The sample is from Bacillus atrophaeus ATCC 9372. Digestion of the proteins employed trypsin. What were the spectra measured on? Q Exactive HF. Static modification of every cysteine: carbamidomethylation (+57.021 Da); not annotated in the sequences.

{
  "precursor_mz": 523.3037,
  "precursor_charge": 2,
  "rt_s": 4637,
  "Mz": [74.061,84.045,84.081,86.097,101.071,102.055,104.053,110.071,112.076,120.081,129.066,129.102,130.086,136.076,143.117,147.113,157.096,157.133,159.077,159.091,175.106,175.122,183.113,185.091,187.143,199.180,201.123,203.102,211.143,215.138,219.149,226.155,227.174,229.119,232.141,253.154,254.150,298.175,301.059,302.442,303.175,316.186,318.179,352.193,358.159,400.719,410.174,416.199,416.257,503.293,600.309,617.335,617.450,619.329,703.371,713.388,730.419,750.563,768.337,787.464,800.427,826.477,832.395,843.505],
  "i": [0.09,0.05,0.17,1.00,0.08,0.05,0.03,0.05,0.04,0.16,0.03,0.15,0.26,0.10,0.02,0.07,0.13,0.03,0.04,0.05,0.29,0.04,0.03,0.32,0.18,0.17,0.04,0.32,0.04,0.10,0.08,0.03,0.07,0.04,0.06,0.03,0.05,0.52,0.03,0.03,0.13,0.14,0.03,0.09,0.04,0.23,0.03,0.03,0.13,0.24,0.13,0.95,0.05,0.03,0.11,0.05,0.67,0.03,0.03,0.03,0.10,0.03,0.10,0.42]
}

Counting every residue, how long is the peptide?
A total of 10 residues.

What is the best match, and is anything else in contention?
TTLLNSLAGR (confident, 99%)

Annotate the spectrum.
74.061 (a1), 86.097 (immonium L/I), 101.071 (internal-AG-CO), 129.066 (internal-AG), 175.106 (a2), 183.113 (internal-SL-H2O), 185.091 (b2-H2O), 187.143 (internal-TL-CO), 199.180 (internal-LL-CO), 201.123 (internal-SL), 203.102 (b2), 215.138 (internal-TL), 227.174 (internal-LL), 232.141 (y2), 298.175 (b3-H2O), 303.175 (y3), 316.186 (b3), 416.257 (y4), 503.293 (y5), 600.309 (y6-NH3), 617.335 (y6), 713.388 (y7-NH3), 730.419 (y7), 826.477 (y8-NH3), 843.505 (y8)